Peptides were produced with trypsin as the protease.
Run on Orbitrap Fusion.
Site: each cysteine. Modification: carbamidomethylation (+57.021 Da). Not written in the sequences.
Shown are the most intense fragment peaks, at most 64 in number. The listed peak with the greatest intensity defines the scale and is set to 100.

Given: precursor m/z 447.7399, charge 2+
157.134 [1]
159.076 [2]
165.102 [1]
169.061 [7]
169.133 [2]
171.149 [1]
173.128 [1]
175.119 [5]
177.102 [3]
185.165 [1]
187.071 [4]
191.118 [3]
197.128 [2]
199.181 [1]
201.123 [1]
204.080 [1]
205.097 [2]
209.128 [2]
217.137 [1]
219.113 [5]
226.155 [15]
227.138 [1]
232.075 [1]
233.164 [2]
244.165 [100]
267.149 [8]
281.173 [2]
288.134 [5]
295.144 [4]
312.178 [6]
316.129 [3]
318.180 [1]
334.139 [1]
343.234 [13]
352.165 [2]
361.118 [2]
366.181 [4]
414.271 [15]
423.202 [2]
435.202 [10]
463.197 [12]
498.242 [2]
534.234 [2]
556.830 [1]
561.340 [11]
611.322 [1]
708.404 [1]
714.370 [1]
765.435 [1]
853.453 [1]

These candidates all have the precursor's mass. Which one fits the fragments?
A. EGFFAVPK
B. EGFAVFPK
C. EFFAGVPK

Best fit: A

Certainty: 0.99
Peak identities: y2 = 244.165, y2-H2O = 226.155, y4 = 414.271, y3 = 343.234, b4-H2O = 463.197, y5 = 561.340, internal FF-CO = 267.149, b2-H2O = 169.061, internal FA = 219.113, internal FFA = 366.181, internal FF = 295.144, b2 = 187.071, b3-H2O = 316.129, internal GF-CO = 177.102, internal FA-CO = 191.118, b5-H2O = 534.234, internal VP = 197.128, internal GFFA = 423.202, internal VP-CO = 169.133, internal GFF = 352.165, a2 = 159.076, y5^2+ = 281.173, internal GF = 205.097, b3 = 334.139, internal FAV = 318.180, y2-NH3 = 227.138, y6 = 708.404, y7 = 765.435